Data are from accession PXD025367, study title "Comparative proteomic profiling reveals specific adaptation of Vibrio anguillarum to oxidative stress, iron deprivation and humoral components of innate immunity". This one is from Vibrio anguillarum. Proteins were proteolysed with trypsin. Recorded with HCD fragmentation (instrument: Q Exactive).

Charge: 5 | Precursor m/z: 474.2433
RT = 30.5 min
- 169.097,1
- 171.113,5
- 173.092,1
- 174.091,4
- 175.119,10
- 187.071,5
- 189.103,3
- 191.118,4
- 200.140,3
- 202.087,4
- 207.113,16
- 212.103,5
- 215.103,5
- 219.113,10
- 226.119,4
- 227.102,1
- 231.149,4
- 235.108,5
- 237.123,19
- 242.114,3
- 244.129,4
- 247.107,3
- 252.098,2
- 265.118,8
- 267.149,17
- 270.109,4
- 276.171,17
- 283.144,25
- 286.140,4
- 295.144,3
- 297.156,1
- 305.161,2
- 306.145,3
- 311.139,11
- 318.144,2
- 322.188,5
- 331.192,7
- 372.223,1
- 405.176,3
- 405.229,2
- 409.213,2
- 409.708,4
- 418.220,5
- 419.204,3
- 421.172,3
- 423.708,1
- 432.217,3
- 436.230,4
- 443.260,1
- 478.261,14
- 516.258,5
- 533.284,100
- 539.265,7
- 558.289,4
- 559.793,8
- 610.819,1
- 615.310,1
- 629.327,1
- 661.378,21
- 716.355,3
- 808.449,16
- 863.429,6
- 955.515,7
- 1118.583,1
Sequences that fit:
#1 KDKADSFAVDATYFFKPNFR, 99%
Calculated mass: 2366.1695 Da | Backbone bonds with an ion: 14 of 19 | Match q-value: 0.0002 | From protein: Major outer membrane protein OmpU (ompU, Q8GD13) | Location: 279-298 | Organism: Vibrio anguillarum | Order taken from the database: K1-D2, S6-A8, V9-D10, A11-T12
Ions assigned:
- 169.097,1 <unassigned>
- 171.113,5 <AV internal>
- 173.092,1 <AT internal>
- 174.091,4 <unassigned>
- 175.119,10 <y1>
- 187.071,5 <AD internal>
- 189.103,3 <unassigned>
- 191.118,4 <FA-CO internal>
- 200.140,3 <KA internal>
- 202.087,4 <unassigned>
- 207.113,16 <SF-CO internal>
- 212.103,5 <PN internal>
- 215.103,5 <VD internal>
- 219.113,10 <FA internal>
- 226.119,4 <b2-H2O>
- 227.102,1 <b2-NH3>
- 231.149,4 <unassigned>
- 235.108,5 <SF internal>
- 237.123,19 <TY-CO internal>
- 242.114,3 <unassigned>
- 244.129,4 <b2>
- 247.107,3 <TY-H2O internal>
- 252.098,2 <unassigned>
- 265.118,8 <TY internal>
- 267.149,17 <FF-CO internal>
- 270.109,4 <unassigned>
- 276.171,17 <FK internal>
- 283.144,25 <YF-CO internal>
- 286.140,4 <AVD internal>
- 295.144,3 <FF internal>
- 297.156,1 <unassigned>
- 305.161,2 <y2-NH3>
- 306.145,3 <SFA internal>
- 311.139,11 <YF internal>
- 318.144,2 <unassigned>
- 322.188,5 <y2>
- 331.192,7 <y5^2>
- 372.223,1 <b3>
- 405.176,3 <unassigned>
- 405.229,2 <unassigned>
- 409.213,2 <unassigned>
- 409.708,4 <unassigned>
- 418.220,5 <y3-H2O>
- 419.204,3 <y3-NH3>
- 421.172,3 <ADSF internal>
- 423.708,1 <b8-NH3^2>
- 432.217,3 <b8^2>
- 436.230,4 <y3>
- 443.260,1 <b4>
- 478.261,14 <y7^2>
- 516.258,5 <y4-NH3>
- 533.284,100 <y4>
- 539.265,7 <b10^2>
- 558.289,4 <b5>
- 559.793,8 <y8^2>
- 610.819,1 <unassigned>
- 615.310,1 <unassigned>
- 629.327,1 <unassigned>
- 661.378,21 <y5>
- 716.355,3 <unassigned>
- 808.449,16 <y6>
- 863.429,6 <b8>
- 955.515,7 <y7>
- 1118.583,1 <y8>